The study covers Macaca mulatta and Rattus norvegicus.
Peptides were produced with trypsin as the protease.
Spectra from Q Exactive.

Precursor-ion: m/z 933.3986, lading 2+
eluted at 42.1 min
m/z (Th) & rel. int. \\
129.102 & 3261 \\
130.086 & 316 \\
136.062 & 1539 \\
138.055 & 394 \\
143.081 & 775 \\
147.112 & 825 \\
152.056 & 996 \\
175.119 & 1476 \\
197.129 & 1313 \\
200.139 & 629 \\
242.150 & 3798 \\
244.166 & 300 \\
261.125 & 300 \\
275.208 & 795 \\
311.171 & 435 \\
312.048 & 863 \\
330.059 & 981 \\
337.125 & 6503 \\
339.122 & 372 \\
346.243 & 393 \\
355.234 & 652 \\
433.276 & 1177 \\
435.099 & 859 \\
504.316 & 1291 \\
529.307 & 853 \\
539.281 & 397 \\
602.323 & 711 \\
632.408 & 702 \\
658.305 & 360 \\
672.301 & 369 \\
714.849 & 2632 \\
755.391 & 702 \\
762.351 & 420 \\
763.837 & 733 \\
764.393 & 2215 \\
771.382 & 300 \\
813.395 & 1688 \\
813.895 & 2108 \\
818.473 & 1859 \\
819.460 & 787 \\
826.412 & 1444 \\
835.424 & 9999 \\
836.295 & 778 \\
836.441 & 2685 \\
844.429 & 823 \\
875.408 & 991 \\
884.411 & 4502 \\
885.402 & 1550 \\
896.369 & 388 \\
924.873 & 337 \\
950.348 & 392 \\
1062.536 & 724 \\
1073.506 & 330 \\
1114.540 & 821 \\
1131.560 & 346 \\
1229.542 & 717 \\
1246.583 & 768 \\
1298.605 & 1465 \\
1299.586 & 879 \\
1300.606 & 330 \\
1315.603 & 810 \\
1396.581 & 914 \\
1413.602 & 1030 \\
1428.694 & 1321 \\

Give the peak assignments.
129.10,y1-18
130.09,y1-17
143.08,b2
147.11,y1
242.15,b3
275.21,y2
346.24,y3
355.23,b4
433.28,y4
504.32,y5
539.28,b6-98
632.41,y6
763.84,y14-98(2+)
818.47,y8
884.41,p-98(2+)
950.35,b9-98
1062.54,y10
1131.56,y11-98
1229.54,y11
1246.58,y12-98
1413.60,y13-98

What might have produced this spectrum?
AAVLS(ph)DS(ph)EDGEKASAKK
Match confidence: 0.99